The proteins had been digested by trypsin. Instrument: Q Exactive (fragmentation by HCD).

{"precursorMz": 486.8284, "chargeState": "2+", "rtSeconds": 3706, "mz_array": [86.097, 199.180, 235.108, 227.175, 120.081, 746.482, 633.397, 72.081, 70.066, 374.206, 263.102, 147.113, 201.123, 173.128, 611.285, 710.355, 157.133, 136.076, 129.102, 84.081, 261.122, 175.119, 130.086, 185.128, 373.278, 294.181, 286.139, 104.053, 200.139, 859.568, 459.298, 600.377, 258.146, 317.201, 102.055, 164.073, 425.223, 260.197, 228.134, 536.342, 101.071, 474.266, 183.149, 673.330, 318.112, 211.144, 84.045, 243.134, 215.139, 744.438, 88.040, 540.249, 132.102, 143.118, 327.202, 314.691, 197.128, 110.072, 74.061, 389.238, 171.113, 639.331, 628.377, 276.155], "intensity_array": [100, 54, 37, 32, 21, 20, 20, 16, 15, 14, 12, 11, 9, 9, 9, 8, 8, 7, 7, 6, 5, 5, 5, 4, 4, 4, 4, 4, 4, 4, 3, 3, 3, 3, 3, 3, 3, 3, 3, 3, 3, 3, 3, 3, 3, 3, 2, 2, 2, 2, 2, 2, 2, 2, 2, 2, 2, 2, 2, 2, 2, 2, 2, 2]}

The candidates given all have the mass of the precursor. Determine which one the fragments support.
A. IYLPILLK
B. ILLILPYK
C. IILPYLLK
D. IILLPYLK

Candidate C, IILPYLLK.

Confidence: secure, 99%
Fragment ions:
147.11 → y1
260.20 → y2
373.28 → y3
536.34 → y4
633.40 → y5
317.20 → y5^2
746.48 → y6
859.57 → y7
227.18 → b2
600.38 → b5
129.10 → y1-H2O
130.09 → y1-NH3
199.18 → a2
183.15 → LP-CO internal
211.14 → LP internal
261.12 → PY internal
374.21 → LPY internal
70.07 → imm P
84.08 → imm K-NH3
86.10 → imm L/I
136.08 → imm Y
Probable co-eluting peptide: DFVADMFK, charge 2, m/z 486.73; its peaks: b2 263.10, y2 294.18, y3 425.22, y4 540.25, y5 611.29, y6 710.36